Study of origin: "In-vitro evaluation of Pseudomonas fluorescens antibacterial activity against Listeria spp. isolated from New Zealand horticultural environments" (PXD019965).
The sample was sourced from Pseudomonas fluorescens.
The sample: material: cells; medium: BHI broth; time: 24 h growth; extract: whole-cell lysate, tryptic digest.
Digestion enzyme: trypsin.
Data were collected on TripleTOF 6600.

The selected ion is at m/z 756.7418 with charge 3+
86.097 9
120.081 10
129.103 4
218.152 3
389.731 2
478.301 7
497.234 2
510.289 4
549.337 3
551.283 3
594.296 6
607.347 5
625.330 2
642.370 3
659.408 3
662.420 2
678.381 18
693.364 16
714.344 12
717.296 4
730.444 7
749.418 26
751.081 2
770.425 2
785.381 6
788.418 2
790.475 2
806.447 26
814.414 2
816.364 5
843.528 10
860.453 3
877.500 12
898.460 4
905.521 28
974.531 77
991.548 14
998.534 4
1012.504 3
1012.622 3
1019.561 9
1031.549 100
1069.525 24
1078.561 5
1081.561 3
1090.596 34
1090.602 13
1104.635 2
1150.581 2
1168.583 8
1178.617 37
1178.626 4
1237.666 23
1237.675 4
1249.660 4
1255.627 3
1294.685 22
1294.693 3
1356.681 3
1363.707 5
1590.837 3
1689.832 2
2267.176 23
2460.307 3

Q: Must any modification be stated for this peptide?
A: No, none.

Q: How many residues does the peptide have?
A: 21 residues.

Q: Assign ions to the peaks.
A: 218.152 -> y2 +AK, 478.301 -> y4 +LF, 607.347 -> y5 +E, 678.381 -> y6 +A, 749.418 -> y7 +A, 974.531 -> y9 +PQ, 1031.549 -> y10 +G, 1178.617 -> y11 +F, 1249.660 -> y12 +A, 625.330 -> y12++, 1363.707 -> y13 +N, 788.418 -> y15++ +LV, 594.296 -> b5, 693.364 -> b6 +V, 806.447 -> b7 +L, 905.521 -> b8 +V, 1019.561 -> b9 +N, 510.289 -> b9++, 1090.602 -> b10 +A, 1237.666 -> b11 +F, 1294.693 -> b12 +G, 1590.837 -> b15 +PQA, 129.103 -> y1-H2O, 860.453 -> y8-NH3, 751.081 -> p-NH3+++, 497.234 -> internal PQAAE, 86.097 -> immonium L/I, 120.081 -> immonium F

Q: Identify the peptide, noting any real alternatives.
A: LSQHQVLVNAFGPQAAELFAK (confident)

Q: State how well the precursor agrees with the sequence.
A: Calculation gives m/z 756.7427, hence an error of -1.2 ppm.

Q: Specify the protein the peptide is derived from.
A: Glutamine--fructose-6-phosphate aminotransferase [isomerizing] (glmS_2, A0A379IM98), residues 272 to 292.

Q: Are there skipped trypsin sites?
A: Zero.